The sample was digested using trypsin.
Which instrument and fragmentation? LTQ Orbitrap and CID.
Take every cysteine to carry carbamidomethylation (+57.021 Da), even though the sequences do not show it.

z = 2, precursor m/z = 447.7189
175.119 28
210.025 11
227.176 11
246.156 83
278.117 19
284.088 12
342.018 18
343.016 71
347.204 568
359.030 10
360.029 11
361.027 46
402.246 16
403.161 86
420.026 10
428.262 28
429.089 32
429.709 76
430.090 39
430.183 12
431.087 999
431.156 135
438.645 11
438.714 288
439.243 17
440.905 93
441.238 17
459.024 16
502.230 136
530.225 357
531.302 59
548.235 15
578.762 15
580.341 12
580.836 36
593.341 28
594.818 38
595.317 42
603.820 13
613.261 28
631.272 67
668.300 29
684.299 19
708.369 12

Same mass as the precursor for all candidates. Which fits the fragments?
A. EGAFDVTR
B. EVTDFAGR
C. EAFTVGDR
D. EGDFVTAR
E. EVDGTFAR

D fits best. Count the b and y ions that match: 2 for A, 1 for B, 1 for C, 6 for D and 2 for E.

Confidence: 99%
Explained peaks: 175.119 -> y1, 246.156 -> y2, 284.088 -> b3-H2O, 347.204 -> y3, 428.262 -> y4-H2O, 431.156 -> b4-H2O, 438.714 -> precursor-H2O 2+, 530.225 -> b5-H2O, 548.235 -> b5, 593.341 -> y5, 631.272 -> b6-H2O, 708.369 -> y6